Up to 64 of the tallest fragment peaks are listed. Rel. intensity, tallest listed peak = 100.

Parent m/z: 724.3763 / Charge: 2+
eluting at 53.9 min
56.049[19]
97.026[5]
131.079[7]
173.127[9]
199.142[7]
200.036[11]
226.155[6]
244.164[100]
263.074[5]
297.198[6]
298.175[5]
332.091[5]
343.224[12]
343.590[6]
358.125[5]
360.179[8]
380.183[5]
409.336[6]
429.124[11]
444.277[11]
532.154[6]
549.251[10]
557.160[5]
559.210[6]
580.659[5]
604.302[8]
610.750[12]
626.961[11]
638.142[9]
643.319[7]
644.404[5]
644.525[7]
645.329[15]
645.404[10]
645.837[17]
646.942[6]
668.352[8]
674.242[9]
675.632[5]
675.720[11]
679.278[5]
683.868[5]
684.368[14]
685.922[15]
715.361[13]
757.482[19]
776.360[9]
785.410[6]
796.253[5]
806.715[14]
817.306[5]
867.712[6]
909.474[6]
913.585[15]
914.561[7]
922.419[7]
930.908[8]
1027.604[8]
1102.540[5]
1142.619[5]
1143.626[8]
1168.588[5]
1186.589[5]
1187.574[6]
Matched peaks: y2+ (244.164); y4+ (444.277); y6+ (644.404); y7+ (757.482); y9+ (913.585); y10+ (1027.604); y11+ (1142.619); y12++ (645.329); y2-H2O+ (226.155); b7-NH3+ (674.242); b12-H2O+ (1186.589); b12-NH3+ (1187.574); a2+ (131.079); prec-H2O++ (715.361); internal-TVP (298.175)
Putative peptide: ASM[+15.9949]DNGVLTVTVPK
Posterior probability: 0.99
Modifications: oxidation on M3
Formula: C61H106N16O22S
Calculated mass: 1446.7388 Da
Error: -0.5 ppm
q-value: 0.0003
Protein: SHSP domain-containing protein (L484_006026, W9QE87)
Protein positions: 128-141
Order taken from the database: A1-S2, G6-V7, T9-V10, T11-V12, P13-K14

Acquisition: In terms of species, the sample is from Morus alba. Peptides were generated by digestion with trypsin. For these measurements the instrument was 6550 iFunnel Q-TOF LC/MS and fragmentation was done by CID.